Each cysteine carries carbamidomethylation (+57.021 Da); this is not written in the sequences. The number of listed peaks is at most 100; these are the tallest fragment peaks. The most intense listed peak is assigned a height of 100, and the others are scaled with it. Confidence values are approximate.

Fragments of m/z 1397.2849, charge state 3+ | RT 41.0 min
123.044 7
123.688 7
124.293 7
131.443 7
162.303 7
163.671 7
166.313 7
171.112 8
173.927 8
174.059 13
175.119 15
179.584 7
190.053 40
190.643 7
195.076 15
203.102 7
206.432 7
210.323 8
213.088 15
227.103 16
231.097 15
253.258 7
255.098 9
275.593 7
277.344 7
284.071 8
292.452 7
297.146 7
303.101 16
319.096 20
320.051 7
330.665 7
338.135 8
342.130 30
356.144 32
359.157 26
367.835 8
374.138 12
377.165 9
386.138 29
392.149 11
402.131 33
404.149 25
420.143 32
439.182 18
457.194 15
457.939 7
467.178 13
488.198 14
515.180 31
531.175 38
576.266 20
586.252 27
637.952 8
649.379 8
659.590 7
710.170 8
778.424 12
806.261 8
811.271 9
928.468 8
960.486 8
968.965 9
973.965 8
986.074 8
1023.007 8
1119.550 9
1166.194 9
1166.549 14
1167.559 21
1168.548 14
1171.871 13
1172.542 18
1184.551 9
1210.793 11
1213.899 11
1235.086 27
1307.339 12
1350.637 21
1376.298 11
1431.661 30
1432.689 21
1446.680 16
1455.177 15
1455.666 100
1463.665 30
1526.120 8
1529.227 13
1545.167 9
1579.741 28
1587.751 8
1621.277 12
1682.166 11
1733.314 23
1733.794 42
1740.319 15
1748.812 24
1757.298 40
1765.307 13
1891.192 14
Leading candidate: (ac)-M(ox)ETEQPEETFPNTETNGEFGKRPAEDMEEEQAFKR
ID confidence: 90%
Modified residues: acetylation on the N-terminus and oxidation on M1 | Molecular formula: C176H265N47O68S2 | Monoisotopic mass: 4188.8164 Da | Backbone bonds with an ion: 13 of 34 | Taxon: Homo sapiens | Observed mass: 4188.833 Da | Order not shown by the fragments: E4-Q5, P6-E8, P11-E14, N16-D26, M27-E29, Q31-K34
Matched peaks:
| m/z | ion |
|---|---|
| 175.119 | y1 |
| 190.053 | b1 |
| 255.098 | b2-CH4SO |
| 319.096 | b2 |
| 356.144 | b3-CH4SO |
| 359.157 | TEQ internal |
| 392.149 | a3 |
| 402.131 | b3-H2O |
| 420.143 | b3 |
| 457.194 | PEET internal |
| 488.198 | ETEQ internal |
| 531.175 | b4-H2O |
| 649.379 | y5 |
| 778.424 | y6 |
| 1167.559 | y9 |
| 1184.551 | y20 2+ |
| 1235.086 | y21 2+ |
| 1446.680 | y25-H2O 2+ |
| 1455.666 | y25 2+ |
| 1529.227 | y26 2+ |
| 1579.741 | y27 2+ |
| 1748.812 | y30-NH3 2+ |
| 1757.298 | y30 2+ |

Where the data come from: The sample derives from Homo sapiens. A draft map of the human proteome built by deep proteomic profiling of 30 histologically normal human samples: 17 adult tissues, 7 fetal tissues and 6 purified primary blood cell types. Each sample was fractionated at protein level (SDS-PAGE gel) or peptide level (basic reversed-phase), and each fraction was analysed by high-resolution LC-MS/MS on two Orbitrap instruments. Proteins were subjected to digestion with trypsin. Fragmentation = HCD.